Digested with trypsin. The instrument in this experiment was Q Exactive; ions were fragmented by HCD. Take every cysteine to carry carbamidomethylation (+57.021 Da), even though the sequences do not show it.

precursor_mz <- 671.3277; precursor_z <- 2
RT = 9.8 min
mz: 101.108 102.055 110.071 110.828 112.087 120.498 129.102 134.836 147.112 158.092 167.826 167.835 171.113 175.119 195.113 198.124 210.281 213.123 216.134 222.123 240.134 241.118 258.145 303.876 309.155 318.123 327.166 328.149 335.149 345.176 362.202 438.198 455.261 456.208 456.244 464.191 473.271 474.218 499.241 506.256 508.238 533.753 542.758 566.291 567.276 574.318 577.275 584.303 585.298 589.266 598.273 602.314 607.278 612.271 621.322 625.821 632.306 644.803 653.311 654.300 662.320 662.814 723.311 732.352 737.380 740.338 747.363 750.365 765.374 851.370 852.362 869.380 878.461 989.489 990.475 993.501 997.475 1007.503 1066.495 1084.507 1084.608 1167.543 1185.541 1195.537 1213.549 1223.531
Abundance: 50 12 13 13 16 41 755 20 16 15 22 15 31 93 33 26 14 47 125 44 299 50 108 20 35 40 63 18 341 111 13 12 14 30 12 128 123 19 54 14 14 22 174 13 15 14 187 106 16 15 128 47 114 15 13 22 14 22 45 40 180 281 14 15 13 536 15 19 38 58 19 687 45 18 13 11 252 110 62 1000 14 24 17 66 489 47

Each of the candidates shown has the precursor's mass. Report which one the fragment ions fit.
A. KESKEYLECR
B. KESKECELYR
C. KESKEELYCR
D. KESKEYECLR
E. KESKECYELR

A; KESKEYLECR. Series b and y, matched ions: 20 for A, 14 for B, 16 for C, 16 for D and 14 for E.

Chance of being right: 0.99
Assignments: 101.108 = a1 | 102.055 = E immonium | 112.087 = R-NH3 immonium | 158.092 = y1-NH3 | 175.119 = y1 | 198.124 = int(SK-H2O) | 216.134 = int(SK) | 240.134 = b2-H2O | 241.118 = b2-NH3 | 258.145 = b2 | 318.123 = y2-NH3 | 327.166 = b3-H2O | 328.149 = b3-NH3 | 335.149 = y2 | 345.176 = b3 | 455.261 = b4-H2O | 456.244 = b4-NH3 | 464.191 = y3 | 473.271 = b4 | 474.218 = int(ESKE) | 499.241 = y7 2+ | 508.238 = int(SKEY) | 533.753 = y8-H2O 2+ | 542.758 = y8 2+ | 574.318 = a5 | 577.275 = y4 | 584.303 = b5-H2O | 598.273 = y9-H2O 2+ | 602.314 = b5 | 607.278 = y9 2+ | 662.320 = p-H2O 2+ | 662.814 = p-NH3 2+ | 723.311 = y5-NH3 | 737.380 = a6 | 740.338 = y5 | 747.363 = b6-H2O | 765.374 = b6 | 851.370 = y6-H2O | 852.362 = y6-NH3 | 869.380 = y6 | 878.461 = b7 | 989.489 = b8-H2O | 990.475 = b8-NH3 | 997.475 = y7 | 1007.503 = b8 | 1066.495 = y8-H2O | 1084.507 = y8 | 1167.543 = b9 | 1195.537 = y9-H2O | 1213.549 = y9